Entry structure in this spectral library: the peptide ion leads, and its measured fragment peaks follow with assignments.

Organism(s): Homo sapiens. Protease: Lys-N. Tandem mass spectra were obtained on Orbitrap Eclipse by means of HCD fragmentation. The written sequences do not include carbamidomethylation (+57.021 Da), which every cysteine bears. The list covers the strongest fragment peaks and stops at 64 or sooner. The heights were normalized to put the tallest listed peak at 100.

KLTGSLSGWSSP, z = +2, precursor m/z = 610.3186
120.0801 22
129.1017 100
130.0516 6
130.0645 59
136.0751 18
147.0760 8
157.0965 7
159.0912 43 W immonium
179.0492 5
183.1484 6
185.0914 16 y2-H2O
203.1017 63 y2
221.0835 5
229.0199 9
229.0454 8
242.1848 6 b2
244.1059 5
248.1606 6
254.1142 21
285.0101 5
299.0621 6
343.2312 6 b3
355.0678 35
451.7565 11
487.2871 5 b5
534.2755 5
600.3674 9 b6
601.3448 5
669.3950 5 b7-H2O
680.3483 5
687.4020 10 b7
689.3240 7
692.3724 5
701.3810 8
730.3837 4
744.4239 29 b8
749.8862 12
774.4067 5
786.4261 5
786.9315 7
800.4179 7
800.9303 13
843.4776 10
857.4687 11
858.4843 5
870.4619 44
873.9369 7
888.4674 9
892.5024 6
902.5004 11 a9
908.4570 11
912.4784 9 b9-H2O
930.4984 30 b9
952.9987 7
953.5486 5
989.5406 11 a10
991.5529 17
999.5269 32 b10-H2O
1017.5425 19 b10
1068.5497 8
1076.5745 8 a11
1086.5591 19 b11-H2O
1090.6243 6
1104.5682 24 b11
Certainty: 0.99

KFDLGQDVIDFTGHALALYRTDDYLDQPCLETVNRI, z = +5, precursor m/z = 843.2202
120.0807 5 F immonium
129.1019 24
133.0602 6
136.0755 10 Y immonium
167.0797 6
229.0391 7
230.0954 25 internal PC-CO
244.0927 8 internal QD
258.0901 24 internal PC
371.1713 6 internal PCL
391.1962 6 b3
402.2449 23 y3
500.2168 6 internal PCLE
501.3122 23 y4
504.2853 7 b4
542.2821 7 y9-H2O(2+)
551.2886 75 y9(2+)
602.3610 70 y5
713.3925 15 y6-H2O
731.4030 100 y6
773.3875 8
787.3843 14 b14(2+)
804.3896 11 b7
822.9044 24 b15(2+)
826.4650 6 y7-H2O
864.7665 38 b23(3+)
879.4418 13 b16(2+)
903.4599 9 b8
914.9606 13 b17(2+)
919.1180 45 b24(3+)
919.4531 83 b24(3+) 13C
926.9453 6
947.4766 6
956.8135 33 b25(3+)
957.7975 9
971.4985 9 b18(2+)
984.4731 5
989.4938 10
989.8007 8
995.1570 66 b26(3+)
1000.8313 28
1004.5162 30 y8
1028.5137 12
1032.1656 11
1037.8424 41 b27(3+)
1093.5308 6
1101.5703 54 y9
1131.5651 12 b10
1155.5411 5
1226.5735 7
1296.6649 9
1297.1251 13
1339.6436 9
1354.6635 9
1355.6221 7
1378.1840 8 b24(2+)
1378.6793 16 b24(2+) 13C
1410.6859 5
1428.6819 5
1436.7052 10 b13
1437.6880 6
1467.6991 6 y25(2+)
1492.2256 21 b26(2+)
1556.2549 8 b27(2+)
Certainty: 0.99

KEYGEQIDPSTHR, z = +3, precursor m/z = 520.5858
122.9125 7
127.0863 8
129.1021 79
130.0864 19
141.1018 9
142.0225 6
147.1127 17
149.0449 15
156.0756 9
167.0551 6
175.1191 9 y1
229.0332 26
256.1342 8
281.0510 11
282.0515 13
299.0622 36
299.1582 27 y5(2+)
300.0616 26
306.7111 10
392.1918 7
413.2217 10 y3
416.0366 16
421.2025 7 b3
441.5042 6
448.2385 8
471.7597 18
500.2594 15 y4
505.2425 11
506.2710 8
514.6282 8
515.2700 13
515.7809 9
531.3036 8
540.2980 25
540.9624 12
550.8125 15
564.8140 8
568.6555 12
573.3231 8
577.9920 9
578.3253 12
597.3087 100 y5
606.0013 15
607.2703 16 b5
611.6766 10
612.0084 24
624.2961 9
628.8552 25
639.0193 9
645.0303 11
712.3398 19 y6
735.3321 34 b6
822.4867 12
823.4758 8
872.4572 19
894.4755 8
911.4882 9
Certainty: 0.99